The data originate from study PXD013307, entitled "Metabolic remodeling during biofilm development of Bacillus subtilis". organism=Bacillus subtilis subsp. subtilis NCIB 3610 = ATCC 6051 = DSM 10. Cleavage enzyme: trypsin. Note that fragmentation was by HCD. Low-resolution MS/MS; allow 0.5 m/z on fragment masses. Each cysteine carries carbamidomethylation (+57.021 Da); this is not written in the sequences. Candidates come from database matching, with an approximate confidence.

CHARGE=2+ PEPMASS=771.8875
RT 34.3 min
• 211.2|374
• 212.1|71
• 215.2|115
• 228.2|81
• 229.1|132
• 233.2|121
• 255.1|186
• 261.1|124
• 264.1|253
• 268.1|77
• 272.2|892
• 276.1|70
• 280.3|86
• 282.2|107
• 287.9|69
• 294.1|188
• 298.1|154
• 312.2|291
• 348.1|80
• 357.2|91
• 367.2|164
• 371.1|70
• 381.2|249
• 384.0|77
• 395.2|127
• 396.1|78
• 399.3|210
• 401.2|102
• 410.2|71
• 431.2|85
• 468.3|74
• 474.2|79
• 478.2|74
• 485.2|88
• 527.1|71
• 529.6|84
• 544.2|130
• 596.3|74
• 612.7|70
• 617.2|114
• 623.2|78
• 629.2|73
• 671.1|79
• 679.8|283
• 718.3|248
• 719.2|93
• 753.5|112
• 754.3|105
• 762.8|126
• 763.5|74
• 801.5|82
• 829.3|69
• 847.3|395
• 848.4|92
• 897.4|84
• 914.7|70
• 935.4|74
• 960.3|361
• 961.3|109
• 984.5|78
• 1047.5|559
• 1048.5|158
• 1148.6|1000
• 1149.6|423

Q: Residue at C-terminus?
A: R, that is, arginine.

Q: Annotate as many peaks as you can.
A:
y2-NH3 255.1
b3-H2O 264.1
y2 272.2
b3 282.2
a4 367.2
b4 395.2
y3 401.2
a5 468.3
b5-H2O 478.2
y5 617.2
y12 2+ 679.8
y6 718.3
y6 iso1 719.2
p-H2O 2+ 762.8
y7-H2O 829.3
y7 847.3
y7 iso1 848.4
y8 960.3
y8 iso1 961.3
y9 1047.5
y9 iso1 1048.5
y10 1148.6
y10 iso1 1149.6

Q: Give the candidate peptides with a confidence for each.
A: PSPITSIETSEEPR
Certainty: high

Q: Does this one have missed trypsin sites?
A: None.

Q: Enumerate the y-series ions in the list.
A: y2, y3, y5, y6, y7, y8, y9, y10 and y12.

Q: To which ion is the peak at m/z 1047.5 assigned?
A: The peak at m/z 1047.5 is assigned to y9, which represents the last 9 residues (SIETSEEPR), charge 1+.